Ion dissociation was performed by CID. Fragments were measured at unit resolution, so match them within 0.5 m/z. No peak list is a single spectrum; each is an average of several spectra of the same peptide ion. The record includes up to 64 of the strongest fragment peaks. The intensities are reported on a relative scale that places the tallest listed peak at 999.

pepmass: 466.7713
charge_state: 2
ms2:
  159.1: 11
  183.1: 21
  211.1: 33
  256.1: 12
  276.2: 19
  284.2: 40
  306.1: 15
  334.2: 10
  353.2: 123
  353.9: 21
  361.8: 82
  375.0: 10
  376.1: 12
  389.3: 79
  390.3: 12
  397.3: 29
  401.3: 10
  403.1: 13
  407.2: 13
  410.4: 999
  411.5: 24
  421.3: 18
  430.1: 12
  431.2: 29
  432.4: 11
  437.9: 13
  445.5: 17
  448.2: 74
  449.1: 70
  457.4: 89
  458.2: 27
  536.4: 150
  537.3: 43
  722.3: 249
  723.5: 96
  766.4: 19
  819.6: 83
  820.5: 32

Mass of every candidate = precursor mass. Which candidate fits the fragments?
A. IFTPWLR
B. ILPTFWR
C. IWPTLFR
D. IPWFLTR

Best fit: D
Matching the b and y ions to the spectrum gives 3 for A, 3 for B, 4 for C and 9 for D.

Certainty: 99%
Marked peaks:
* 276.2 = y2+
* 389.3 = y3+
* 536.4 = y4+
* 722.3 = y5+
* 361.8 = y5++
* 819.6 = y6+
* 410.4 = y6++
* 211.1 = b2+
* 397.3 = b3+
* 183.1 = a2+
* 390.3 = y3+ iso1
* 537.3 = y4+ iso1
* 820.5 = y6+ iso1